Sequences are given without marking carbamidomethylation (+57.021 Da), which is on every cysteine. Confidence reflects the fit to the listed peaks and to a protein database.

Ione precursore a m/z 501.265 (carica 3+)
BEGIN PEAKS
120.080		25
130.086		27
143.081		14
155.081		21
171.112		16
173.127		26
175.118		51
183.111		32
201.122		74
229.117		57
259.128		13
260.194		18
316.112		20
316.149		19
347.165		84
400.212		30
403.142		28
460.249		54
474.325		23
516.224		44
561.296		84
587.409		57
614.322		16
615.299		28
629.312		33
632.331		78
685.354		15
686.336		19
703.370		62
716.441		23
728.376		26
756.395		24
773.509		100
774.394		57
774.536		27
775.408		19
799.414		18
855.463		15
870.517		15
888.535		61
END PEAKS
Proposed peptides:
1. ISDEALVAAATLGDR	near certain, 99%
PTMs: none; Explained intensity: 57%; Backbone bonds with an ion: 11 of 14; Neutral mass: 1500.773 Da; Order not shown by the fragments: I1-S2, E4-A5, G13-D14
Identified fragments:
mz,ion
143.081,internal AA
171.112,internal VA
173.127,a_2+
175.118,y_1+
183.111,b_2-H2O+
201.122,b_2+
316.112,internal DEA
316.149,b_3+
347.165,y_3+
403.142,internal SDEA
460.249,y_4+
516.224,b_5+
561.296,y_5+
614.322,y_6-H2O+
629.312,b_6+
632.331,y_6+
685.354,y_7-H2O+
703.370,y_7+
728.376,b_7+
756.395,y_8-H2O+
799.414,b_8+
855.463,y_9-H2O+

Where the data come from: The peptides result from digestion with trypsin. How were the spectra acquired? On Q Exactive, using HCD.